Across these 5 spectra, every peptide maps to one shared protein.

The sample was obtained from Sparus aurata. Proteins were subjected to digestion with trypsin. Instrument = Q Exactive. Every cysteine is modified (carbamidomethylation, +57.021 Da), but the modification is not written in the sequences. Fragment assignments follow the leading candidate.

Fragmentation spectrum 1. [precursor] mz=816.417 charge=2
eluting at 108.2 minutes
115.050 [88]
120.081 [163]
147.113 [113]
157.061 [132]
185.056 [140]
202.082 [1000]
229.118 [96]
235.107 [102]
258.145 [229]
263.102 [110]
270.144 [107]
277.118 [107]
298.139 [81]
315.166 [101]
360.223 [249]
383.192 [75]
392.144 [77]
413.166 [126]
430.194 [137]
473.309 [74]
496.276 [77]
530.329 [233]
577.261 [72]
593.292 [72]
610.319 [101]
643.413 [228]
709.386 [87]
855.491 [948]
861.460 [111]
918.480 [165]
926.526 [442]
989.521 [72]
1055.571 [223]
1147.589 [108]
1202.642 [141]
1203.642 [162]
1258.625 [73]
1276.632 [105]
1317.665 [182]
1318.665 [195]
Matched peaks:
imm(F) 120.081
y1 147.113
b2-NH3 185.056
b2 202.082
int(ID) 229.118
int(DF-CO) 235.107
int(DF) 263.102
int(FE) 277.118
b3-NH3 298.139
b3 315.166
y3 360.223
int(PDLG) 383.192
int(DFE) 392.144
b4-NH3 413.166
b4 430.194
y4 473.309
int(PDLGI) 496.276
y5 530.329
b5 577.261
int(PDLGIN) 610.319
y6 643.413
y8 855.491
y9 926.526
y10 1055.571
y11 1202.642
y11 iso1 1203.642
y12 1317.665
y12 iso1 1318.665
Interpretation: SNIDFEAPDLGINVK, 0.99

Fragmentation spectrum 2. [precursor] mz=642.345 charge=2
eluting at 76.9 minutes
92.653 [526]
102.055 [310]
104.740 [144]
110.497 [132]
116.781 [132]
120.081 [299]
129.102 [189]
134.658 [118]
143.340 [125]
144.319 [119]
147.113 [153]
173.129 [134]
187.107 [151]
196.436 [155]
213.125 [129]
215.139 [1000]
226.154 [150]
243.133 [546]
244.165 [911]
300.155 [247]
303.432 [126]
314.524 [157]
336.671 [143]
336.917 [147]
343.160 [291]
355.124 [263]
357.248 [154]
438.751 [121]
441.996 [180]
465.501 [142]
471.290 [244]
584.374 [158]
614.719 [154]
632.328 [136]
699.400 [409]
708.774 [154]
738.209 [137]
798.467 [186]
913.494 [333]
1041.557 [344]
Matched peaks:
imm(E) 102.055
y1-H2O 129.102
y1 147.113
a2 215.139
y2-H2O 226.154
b2 243.133
y2 244.165
b3 300.155
int(DIN) 343.160
y3 357.248
y4 471.290
y5 584.374
y6 699.400
y7 798.467
y8 913.494
y10 1041.557
Interpretation: LEGADVDINLPK, 0.99

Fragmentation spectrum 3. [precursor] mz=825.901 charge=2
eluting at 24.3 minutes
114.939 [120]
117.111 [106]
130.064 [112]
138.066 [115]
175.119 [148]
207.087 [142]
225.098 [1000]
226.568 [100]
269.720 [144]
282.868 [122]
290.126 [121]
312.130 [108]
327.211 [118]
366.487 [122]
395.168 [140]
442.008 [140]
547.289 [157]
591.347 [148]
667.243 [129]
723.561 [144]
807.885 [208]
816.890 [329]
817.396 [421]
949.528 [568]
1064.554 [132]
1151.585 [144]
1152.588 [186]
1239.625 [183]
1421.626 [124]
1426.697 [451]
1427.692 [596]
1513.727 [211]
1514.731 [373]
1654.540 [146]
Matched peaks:
y1 175.119
b2-H2O 207.087
b2 225.098
b3 312.130
b4-H2O 395.168
y5 591.347
prec-H2O 2+ 816.890
prec-H2O 2+ iso1 817.396
y9 949.528
y10 1064.554
y11 1151.585
y11 iso1 1152.588
y14 1426.697
y14 iso1 1427.692
y15 1513.727
y15 iso1 1514.731
Interpretation: HSSTSSDGSTITTITR, 0.99

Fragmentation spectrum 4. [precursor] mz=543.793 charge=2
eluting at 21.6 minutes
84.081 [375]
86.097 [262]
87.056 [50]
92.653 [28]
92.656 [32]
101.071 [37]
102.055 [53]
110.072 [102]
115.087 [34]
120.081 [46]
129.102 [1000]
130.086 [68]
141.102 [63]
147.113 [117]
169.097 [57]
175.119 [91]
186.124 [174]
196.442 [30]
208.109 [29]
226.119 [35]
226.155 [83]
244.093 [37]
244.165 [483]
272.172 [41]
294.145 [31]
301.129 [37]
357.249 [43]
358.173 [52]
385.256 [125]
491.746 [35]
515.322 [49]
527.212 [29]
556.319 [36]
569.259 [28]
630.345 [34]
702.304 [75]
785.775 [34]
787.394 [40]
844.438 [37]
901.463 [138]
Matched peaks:
imm(K-NH3) 84.081
imm(L/I) 86.097
y1-H2O 129.102
y1-NH3 130.086
y1 147.113
b2-NH3 169.097
b2 186.124
b3-NH3 226.119
y2-H2O 226.155
y2 244.165
y3 357.249
b4 358.173
y5 515.322
y6 630.345
y8 844.438
y9 901.463
Interpretation: GKGDVDASLPK, 0.99

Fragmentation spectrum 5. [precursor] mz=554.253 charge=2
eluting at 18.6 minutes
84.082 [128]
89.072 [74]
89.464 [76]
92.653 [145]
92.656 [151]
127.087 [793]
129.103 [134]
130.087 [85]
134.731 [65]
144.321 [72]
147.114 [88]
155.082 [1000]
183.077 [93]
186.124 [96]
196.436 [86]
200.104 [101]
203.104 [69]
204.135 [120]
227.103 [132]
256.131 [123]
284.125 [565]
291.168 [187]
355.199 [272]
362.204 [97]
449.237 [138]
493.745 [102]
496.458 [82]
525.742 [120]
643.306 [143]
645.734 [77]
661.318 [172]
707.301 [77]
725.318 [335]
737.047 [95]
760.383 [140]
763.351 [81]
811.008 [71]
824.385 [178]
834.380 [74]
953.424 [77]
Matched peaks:
imm(K-NH3) 84.082
a2 127.087
y1-H2O 129.103
y1-NH3 130.087
y1 147.114
b2 155.082
y2-H2O 186.124
y2 204.135
int(PE) 227.103
a3 256.131
b3 284.125
y3 291.168
y4 362.204
y5 449.237
y10-CH4SO 2+ 493.745
y10 2+ 525.742
y7-CH4SO 661.318
y7-H2O 707.301
y7 725.318
y8-CH4SO 760.383
y8 824.385
y9 953.424
Interpretation: GPEVEM(ox)SASGK, 0.99

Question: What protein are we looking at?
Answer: AHNAK nucleoprotein (AHNAK, A0A671VWS5).